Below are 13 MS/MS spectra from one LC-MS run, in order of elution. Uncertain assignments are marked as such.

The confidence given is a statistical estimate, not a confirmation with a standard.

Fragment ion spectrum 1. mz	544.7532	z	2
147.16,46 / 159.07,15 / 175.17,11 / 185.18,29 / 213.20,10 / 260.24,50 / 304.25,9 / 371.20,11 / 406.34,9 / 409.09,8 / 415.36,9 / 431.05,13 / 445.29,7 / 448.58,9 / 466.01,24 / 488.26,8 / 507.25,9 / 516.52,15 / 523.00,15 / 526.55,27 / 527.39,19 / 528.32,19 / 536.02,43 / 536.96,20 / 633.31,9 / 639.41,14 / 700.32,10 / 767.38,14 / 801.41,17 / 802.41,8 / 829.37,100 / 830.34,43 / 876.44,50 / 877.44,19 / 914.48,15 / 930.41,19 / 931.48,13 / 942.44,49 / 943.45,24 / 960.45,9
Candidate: GTYQNNELK and a sodium ion in place of a proton (+21.982 Da), position not fixed by the fragments [90%]
Precursor neutral mass: 1087.492 Da
Peak annotations: 147.16 (y1), 260.24 (y2), 639.41 (y5), 767.38 (y6), 930.41 (y7), 466.01 (y7++), 516.52 (y8++), 159.07 (b2), 829.37 (b7), 942.44 (b8), 304.25 (b3-H2O), 914.48 (a8), 507.25 (y4-H2O or y8-H2O++), 536.02 (precursor-H2O++), 830.34 (b7 M+1), 931.48 (y7 M+1), 943.45 (b8 M+1)

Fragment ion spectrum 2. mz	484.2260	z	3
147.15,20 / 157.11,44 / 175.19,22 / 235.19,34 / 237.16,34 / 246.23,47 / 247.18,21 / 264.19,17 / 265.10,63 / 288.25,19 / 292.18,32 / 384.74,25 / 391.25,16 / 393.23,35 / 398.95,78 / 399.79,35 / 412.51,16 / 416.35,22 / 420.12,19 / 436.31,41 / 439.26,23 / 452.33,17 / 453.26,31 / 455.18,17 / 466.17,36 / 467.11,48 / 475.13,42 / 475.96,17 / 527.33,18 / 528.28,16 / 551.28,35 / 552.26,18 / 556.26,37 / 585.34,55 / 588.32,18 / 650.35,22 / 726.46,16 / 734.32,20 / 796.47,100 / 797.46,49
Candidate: TM(diox)QYVPNSHDVK [90%]
Modified residues: dioxidation on M2
Formula: C61H95N17O22S
Calculated mass: 1449.6558 Da
Precursor neutral mass: 1449.656 Da
Order taken from the database: T1-M2, P6-N7, S8-D10
Peak annotations: 147.15 (y1), 246.23 (y2), 585.34 (y5), 796.47 (y7), 398.95 (y7++), 265.10 (b2), 393.23 (b3), 556.26 (b4), 439.26 (y8-H2O++), 734.32 (b6-H2O), 237.16 (a2), 797.46 (y7 M+1)

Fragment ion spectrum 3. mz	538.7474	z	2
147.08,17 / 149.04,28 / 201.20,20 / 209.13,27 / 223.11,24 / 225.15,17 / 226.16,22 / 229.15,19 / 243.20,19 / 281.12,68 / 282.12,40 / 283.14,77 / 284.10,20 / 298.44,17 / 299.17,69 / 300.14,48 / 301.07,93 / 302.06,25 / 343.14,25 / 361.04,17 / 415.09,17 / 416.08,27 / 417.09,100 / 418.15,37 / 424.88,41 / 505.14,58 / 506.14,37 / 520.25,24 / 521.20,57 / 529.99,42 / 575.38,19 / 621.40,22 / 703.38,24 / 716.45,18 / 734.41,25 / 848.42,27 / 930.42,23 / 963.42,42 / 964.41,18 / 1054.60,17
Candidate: LDNIYSSDK with a sodium ion in place of a proton (+21.982 Da) (unlocalised) [90%]
Precursor neutral mass: 1075.480 Da
Peak annotations: 147.08 (y1), 621.40 (y5), 734.41 (y6), 848.42 (y7), 424.88 (y7++), 963.42 (y8), 229.15 (b2), 343.14 (b3), 930.42 (b8), 716.45 (y6-H2O), 201.20 (a2), 529.99 (precursor-H2O++), 964.41 (y8 M+1)

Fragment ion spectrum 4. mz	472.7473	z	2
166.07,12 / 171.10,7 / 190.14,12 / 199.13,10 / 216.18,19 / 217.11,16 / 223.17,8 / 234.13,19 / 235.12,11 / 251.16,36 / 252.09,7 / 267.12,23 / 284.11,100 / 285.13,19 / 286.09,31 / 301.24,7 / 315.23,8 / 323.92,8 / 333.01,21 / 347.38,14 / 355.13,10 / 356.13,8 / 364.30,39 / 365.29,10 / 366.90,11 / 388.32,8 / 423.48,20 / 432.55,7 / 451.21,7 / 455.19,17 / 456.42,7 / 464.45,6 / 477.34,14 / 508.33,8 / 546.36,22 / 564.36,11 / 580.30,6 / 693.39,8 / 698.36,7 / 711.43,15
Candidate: IHLISM(ox)QS [99%]
Modified residues: oxidation on M6
Formula: C40H69N11O13S
Calculated mass: 943.4797 Da
Precursor neutral mass: 943.480 Da
Order taken from the database: I1-H2, Q7-S8
Peak annotations: 234.13 (y2), 251.16 (b2), 364.30 (b3), 477.34 (b4), 564.36 (b5), 711.43 (b6), 451.21 (y4-NH3), 546.36 (b5-H2O), 693.39 (b6-H2O), 223.17 (a2), 365.29 (b3 M+1)

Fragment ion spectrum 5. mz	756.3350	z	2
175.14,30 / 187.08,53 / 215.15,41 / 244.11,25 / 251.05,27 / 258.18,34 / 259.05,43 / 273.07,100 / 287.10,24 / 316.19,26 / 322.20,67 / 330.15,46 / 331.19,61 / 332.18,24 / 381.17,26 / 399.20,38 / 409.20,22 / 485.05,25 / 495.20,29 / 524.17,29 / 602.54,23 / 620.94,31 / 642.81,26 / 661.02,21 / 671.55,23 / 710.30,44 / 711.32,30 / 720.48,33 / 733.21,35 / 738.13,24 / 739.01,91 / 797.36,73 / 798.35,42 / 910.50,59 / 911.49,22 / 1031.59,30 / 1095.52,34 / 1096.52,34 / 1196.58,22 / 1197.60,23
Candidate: DVTTGQLSGESN(deam)M(ox)R [99%]
Modified residues: deamidation on N12 and oxidation on M13
Formula: C58H98N18O27S
Calculated mass: 1510.6570 Da
Precursor neutral mass: 1510.655 Da
Order taken from the database: D1-V2, G5-Q6, G9-E10, S11-N12
Peak annotations: 175.14 (y1), 322.20 (y2), 524.17 (y4), 710.30 (y6), 797.36 (y7), 910.50 (y8), 1095.52 (y10), 1196.58 (y11), 215.15 (b2), 316.19 (b3), 187.08 (a2), 399.20 (b4-H2O or y7++), 798.35 (y7 M+1), 911.49 (y8 M+1)

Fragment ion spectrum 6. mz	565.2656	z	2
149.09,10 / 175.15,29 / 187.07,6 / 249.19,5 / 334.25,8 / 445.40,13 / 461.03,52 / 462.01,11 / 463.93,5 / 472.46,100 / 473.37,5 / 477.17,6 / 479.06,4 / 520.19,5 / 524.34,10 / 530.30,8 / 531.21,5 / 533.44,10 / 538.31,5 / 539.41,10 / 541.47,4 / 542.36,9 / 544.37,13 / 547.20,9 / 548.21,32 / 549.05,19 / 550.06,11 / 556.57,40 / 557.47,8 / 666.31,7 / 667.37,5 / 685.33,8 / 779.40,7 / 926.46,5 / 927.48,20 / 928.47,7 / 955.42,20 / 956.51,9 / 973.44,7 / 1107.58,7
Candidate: unidentified
Precursor neutral mass: 1128.517 Da

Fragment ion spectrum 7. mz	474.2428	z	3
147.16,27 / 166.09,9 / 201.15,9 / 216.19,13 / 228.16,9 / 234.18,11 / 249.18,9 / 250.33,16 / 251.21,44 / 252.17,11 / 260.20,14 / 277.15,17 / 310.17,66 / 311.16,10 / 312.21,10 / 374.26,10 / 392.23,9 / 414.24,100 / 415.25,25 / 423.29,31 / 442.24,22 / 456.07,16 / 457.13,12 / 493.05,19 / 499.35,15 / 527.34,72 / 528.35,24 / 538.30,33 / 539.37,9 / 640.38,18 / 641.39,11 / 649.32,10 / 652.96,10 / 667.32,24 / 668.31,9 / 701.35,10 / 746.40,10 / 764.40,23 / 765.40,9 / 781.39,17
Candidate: IHYLLNEDIM(diox)K [90%]
Modified residues: dioxidation on M10
Formula: C63H101N15O20S
Calculated mass: 1419.7068 Da
Precursor neutral mass: 1419.707 Da
Order taken from the database: I1-H2
Peak annotations: 147.16 (y1), 310.17 (y2), 423.29 (y3), 538.30 (y4), 667.32 (y5), 781.39 (y6), 251.21 (b2), 414.24 (b3), 527.34 (b4), 640.38 (b5), 442.24 (b7++), 764.40 (y6-NH3), 499.35 (a4), 415.25 (b3 M+1), 528.35 (b4 M+1), 539.37 (y4 M+1), 668.31 (y5 M+1), 765.40 (y6-NH3 M+1)

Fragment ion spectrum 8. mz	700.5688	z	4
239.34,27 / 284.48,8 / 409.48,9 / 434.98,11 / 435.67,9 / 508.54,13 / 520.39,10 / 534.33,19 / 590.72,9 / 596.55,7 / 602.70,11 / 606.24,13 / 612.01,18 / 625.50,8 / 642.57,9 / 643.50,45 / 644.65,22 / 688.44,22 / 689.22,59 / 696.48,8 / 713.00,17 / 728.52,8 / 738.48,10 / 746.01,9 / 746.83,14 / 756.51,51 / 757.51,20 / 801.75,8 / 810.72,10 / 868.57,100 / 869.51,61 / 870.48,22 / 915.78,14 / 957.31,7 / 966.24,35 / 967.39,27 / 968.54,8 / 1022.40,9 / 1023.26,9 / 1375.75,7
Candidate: THSDSDILTN(-nh3)IEDPSSHVPEFSSSSK [75%]; else another sequence or form [25%]
Precursor neutral mass: 2798.246 Da
Peak annotations: 642.57 (y6), 868.57 (y8), 434.98 (y8++), 596.55 (y11++), 1375.75 (y13), 688.44 (y13++), 746.01 (y14++), 810.72 (y15++), 915.78 (y17++), 966.24 (y18++), 1022.40 (y19++), 239.34 (b2), 643.50 (b6), 756.51 (b7), 435.67 (b8++), 534.33 (b10++), 713.00 (b13++), 612.01 (b17+++), 801.75 (y15-H2O++), 957.31 (y18-H2O++), 738.48 (b7-H2O), 728.52 (a7), 625.50 (y6-NH3 or b6-H2O), 696.48 (precursor-H2O++++), 644.65 (b6 M+1), 757.51 (b7 M+1)

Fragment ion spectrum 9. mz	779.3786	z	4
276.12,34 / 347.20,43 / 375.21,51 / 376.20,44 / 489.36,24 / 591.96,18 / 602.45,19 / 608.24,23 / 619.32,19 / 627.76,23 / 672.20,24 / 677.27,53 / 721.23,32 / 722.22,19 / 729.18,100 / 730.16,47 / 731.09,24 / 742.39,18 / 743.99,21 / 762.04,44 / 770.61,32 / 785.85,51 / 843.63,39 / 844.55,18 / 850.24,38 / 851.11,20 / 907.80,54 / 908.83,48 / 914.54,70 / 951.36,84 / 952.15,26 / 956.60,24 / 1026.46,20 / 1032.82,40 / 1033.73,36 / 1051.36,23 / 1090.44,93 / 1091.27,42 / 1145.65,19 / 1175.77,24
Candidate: AM(ox)GVPM(diox)MGLDYSDEINQVVEVRETVRK [20%]; else AM(diox)GVPMM(ox)GLDYSDEINQVVEVRETVRK [10%]; else AMGVPM(diox)M(ox)GLDYSDEINQVVEVRETVRK [10%]; else another sequence or form [60%]
Precursor neutral mass: 3113.485 Da
Peak annotations (top candidate): 672.20 (y11++), 729.18 (y12++), 785.85 (y13++), 850.24 (y14++), 907.80 (y15++), 1032.82 (y17++), 1090.44 (y18++), 914.54 (y23+++), 276.12 (b3), 375.21 (b4), 1051.36 (b10), 608.24 (y10++ or b11++), 951.36 (y16++ or b17++)

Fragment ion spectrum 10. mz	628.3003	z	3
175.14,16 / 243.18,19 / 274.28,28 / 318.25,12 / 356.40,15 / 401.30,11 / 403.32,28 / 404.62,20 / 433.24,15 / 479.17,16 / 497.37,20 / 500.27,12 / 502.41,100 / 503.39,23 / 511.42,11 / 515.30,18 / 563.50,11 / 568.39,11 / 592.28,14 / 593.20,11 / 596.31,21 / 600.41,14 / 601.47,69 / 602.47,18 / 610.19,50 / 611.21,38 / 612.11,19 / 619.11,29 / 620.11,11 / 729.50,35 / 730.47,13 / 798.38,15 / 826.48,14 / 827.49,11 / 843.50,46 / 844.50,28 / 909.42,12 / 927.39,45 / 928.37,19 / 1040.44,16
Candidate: M(ox)GLDYSDEINQVVEVR [99%]
Modified residues: oxidation on M1
Formula: C79H127N21O30S
Calculated mass: 1881.8778 Da
Precursor neutral mass: 1881.879 Da
Order taken from the database: M1-L3, S6-D7
Peak annotations: 175.14 (y1), 274.28 (y2), 403.32 (y3), 502.41 (y4), 601.47 (y5), 729.50 (y6), 843.50 (y7), 479.17 (y8++), 318.25 (b3), 433.24 (b4), 596.31 (b5), 798.38 (b7), 927.39 (b8), 1040.44 (b9), 826.48 (y7-NH3), 909.42 (b8-H2O), 503.39 (y4 M+1), 602.47 (y5 M+1), 730.47 (y6 M+1), 844.50 (y7 M+1), 928.37 (b8 M+1)

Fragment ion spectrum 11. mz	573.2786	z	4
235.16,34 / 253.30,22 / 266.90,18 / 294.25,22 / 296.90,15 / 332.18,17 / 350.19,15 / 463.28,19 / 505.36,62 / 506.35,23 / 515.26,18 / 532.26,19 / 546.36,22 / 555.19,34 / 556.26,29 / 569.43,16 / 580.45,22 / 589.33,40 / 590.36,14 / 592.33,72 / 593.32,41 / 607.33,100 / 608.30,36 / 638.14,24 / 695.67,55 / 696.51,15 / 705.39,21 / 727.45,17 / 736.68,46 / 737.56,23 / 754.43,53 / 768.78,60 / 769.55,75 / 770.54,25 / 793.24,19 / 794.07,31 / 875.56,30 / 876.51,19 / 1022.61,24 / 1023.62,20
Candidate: HPDLSGFFDN(deam)HFGLISPNFK [95%]
Modified residues: deamidation on N10
Formula: C108H148N26O30
Calculated mass: 2289.0855 Da
Precursor neutral mass: 2289.085 Da
Order taken from the database: H1-P2, S5-G6, P17-N18, F19-K20
Peak annotations: 294.25 (y2), 505.36 (y4), 253.30 (y4++), 592.33 (y5), 296.90 (y5++), 705.39 (y6), 875.56 (y8), 1022.61 (y9), 580.45 (y10++), 638.14 (y11++), 695.67 (y12++), 768.78 (y13++), 235.16 (b2), 350.19 (b3), 463.28 (b4), 607.33 (b6), 754.43 (b7), 736.68 (b13++), 793.24 (b14++), 332.18 (b3-H2O), 532.26 (b5-H2O), 589.33 (b6-H2O), 506.35 (y4 M+1), 590.36 (b6-H2O M+1), 608.30 (b6 M+1), 876.51 (y8 M+1), 1023.62 (y9 M+1)

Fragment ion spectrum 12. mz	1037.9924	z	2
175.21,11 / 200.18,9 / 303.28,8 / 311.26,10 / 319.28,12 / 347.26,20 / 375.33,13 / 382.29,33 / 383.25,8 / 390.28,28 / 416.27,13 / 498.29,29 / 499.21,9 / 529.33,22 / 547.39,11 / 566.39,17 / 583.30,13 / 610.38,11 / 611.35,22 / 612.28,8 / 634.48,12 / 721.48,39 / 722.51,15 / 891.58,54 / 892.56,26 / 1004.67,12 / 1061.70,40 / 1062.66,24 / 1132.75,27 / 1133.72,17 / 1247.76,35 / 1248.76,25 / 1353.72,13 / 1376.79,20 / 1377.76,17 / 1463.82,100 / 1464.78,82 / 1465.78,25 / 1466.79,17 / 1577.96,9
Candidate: AGAFC[+45.9877]LSEDAGLGISSTASLR via the M+3 peak [90%]
Precursor neutral mass: 2073.970 Da (M+3 peak)
Peak annotations: 175.21 (y1), 375.33 (y3), 547.39 (y5), 634.48 (y6), 721.48 (y7), 891.58 (y9), 1004.67 (y10), 1061.70 (y11), 1132.75 (y12), 1247.76 (y13), 1376.79 (y14), 1463.82 (y15), 200.18 (b3), 347.26 (b4), 529.33 (y5-H2O), 319.28 (a4), 722.51 (y7 M+1), 892.56 (y9 M+1), 1062.66 (y11 M+1), 1133.72 (y12 M+1), 1248.76 (y13 M+1), 1377.76 (y14 M+1), 1464.78 (y15 M+1)

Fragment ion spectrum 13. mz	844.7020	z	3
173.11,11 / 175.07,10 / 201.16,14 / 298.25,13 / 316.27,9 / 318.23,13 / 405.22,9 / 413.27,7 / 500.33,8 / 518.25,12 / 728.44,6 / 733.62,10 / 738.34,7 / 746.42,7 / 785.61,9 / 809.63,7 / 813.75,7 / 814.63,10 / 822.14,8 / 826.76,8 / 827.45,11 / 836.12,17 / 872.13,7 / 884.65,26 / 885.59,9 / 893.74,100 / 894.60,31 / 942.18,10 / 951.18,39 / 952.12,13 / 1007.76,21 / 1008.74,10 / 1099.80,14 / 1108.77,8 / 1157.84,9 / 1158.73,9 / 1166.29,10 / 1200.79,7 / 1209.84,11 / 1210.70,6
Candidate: SWEDPNTETTEFSDFDLLDALS [60%]; else another sequence or form [40%]
Precursor neutral mass: 2531.084 Da
Peak annotations: 405.22 (y4), 746.42 (y7), 951.18 (b16++), 1157.84 (b20++), 201.16 (y2-H2O), 728.44 (y7-H2O), 518.25 (y5 or b4), 893.74 (y8 or b15++)

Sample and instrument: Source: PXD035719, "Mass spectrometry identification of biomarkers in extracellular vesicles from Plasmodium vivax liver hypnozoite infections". The sample: material: plasma extracellular vesicles. The protease used was trypsin. Instrument used: Orbitrap Fusion Lumos. Fragmentation used: HCD. Fragment tolerance: 0.5 m/z.